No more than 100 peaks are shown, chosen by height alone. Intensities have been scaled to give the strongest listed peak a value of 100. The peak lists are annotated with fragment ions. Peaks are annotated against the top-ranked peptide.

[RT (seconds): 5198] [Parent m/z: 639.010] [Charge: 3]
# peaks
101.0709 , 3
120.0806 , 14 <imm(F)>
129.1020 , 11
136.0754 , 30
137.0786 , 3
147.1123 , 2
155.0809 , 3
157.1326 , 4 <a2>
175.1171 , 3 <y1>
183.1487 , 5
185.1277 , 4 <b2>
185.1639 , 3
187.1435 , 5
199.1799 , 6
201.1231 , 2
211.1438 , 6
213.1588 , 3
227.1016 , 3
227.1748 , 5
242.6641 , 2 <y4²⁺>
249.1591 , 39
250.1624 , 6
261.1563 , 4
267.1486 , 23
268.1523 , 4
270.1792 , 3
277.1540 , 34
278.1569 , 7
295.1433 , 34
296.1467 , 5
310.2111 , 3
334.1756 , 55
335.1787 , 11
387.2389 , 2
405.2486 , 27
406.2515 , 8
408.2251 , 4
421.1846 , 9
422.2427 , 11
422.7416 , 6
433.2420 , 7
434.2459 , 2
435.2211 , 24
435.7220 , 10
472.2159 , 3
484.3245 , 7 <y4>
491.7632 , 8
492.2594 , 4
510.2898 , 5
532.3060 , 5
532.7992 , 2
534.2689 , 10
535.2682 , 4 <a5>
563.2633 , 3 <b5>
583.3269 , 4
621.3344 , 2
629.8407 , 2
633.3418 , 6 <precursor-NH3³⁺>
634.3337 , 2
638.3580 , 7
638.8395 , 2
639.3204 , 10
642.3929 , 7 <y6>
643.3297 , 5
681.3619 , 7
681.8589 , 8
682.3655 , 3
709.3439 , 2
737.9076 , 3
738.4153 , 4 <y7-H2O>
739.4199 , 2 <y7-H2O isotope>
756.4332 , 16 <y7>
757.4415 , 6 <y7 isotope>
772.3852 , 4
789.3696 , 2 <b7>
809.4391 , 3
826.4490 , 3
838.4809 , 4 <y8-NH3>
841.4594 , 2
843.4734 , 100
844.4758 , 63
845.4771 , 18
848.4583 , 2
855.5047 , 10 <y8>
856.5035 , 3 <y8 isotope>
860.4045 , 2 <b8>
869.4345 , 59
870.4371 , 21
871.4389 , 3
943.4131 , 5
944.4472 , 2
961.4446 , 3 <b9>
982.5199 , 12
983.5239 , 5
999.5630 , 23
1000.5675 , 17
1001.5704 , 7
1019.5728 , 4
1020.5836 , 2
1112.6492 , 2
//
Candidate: LAAC[+57.0215]FPEATVVNGTPVIR
Reliability: 90%
Calculated mass: 1914.0033 Da
Cleavages seen: 10 of 17
Probable co-eluting peptide: YLGVPLVLC[+57.0215]NK, 2+, precursor 638.36. Ions: 147.11 y1 | 261.16 y2 | 277.15 b2 | 334.18 b3 | 421.18 y3 | 433.24 b4 | 534.27 y4 | 843.47 y7 | 999.56 y9 | 1112.65 y10

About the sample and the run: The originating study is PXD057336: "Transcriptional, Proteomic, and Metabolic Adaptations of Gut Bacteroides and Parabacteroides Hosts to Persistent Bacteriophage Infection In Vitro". Digestion of the proteins employed trypsin. For these measurements the instrument was Orbitrap Exploris 480 and fragmentation was done by HCD.